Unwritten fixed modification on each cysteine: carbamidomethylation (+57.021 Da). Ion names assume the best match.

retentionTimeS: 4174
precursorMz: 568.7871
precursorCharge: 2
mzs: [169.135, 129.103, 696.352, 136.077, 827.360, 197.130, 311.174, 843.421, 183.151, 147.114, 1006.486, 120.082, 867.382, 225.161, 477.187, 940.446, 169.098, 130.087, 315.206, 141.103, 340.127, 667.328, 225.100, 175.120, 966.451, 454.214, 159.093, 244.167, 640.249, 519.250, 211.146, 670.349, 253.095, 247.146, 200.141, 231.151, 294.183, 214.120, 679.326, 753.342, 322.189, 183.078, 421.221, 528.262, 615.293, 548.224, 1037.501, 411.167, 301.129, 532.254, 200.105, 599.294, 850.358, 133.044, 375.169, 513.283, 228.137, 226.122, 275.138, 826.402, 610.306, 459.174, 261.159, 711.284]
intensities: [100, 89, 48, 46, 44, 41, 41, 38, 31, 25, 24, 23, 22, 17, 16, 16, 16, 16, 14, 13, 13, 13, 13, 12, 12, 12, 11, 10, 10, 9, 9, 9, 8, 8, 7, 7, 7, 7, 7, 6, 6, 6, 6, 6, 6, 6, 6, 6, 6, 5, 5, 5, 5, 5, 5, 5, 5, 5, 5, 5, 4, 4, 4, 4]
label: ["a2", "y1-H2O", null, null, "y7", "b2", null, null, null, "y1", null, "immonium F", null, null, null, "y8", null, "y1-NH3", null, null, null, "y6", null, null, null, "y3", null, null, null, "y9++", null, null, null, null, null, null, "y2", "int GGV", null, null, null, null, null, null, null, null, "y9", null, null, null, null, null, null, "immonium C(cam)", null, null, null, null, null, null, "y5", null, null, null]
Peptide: VPICGGVCFK, 0.99
Modified residues: only the fixed ones | Calculated monoisotopic mass: 1135.5518 Da | Error: +6.9 ppm | Matched intensity: 42% | Bonds covered: 8 of 9 | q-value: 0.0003 | Precursor neutral mass: 1135.560 Da | Residues the ladder does not order: G6-V7
Likely interfering peptide: KYFPYNFR (2+, m/z 567.79): y1 175.12, y2 322.19, y4 599.29, y5 696.35, y6 843.42, y7 1006.49

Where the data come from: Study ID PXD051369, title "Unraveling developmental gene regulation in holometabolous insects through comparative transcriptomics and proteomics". This sample is of Bombyx mori origin. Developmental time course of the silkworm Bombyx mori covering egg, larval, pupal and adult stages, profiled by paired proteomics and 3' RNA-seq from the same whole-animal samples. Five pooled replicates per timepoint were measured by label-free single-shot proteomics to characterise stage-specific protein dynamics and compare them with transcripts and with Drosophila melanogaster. Sample conditions: material: whole animal; time: egg, freshly laid (white); stage: egg. Proteolytic enzyme: trypsin. Fragment spectra were generated by HCD and measured on Orbitrap Exploris 480.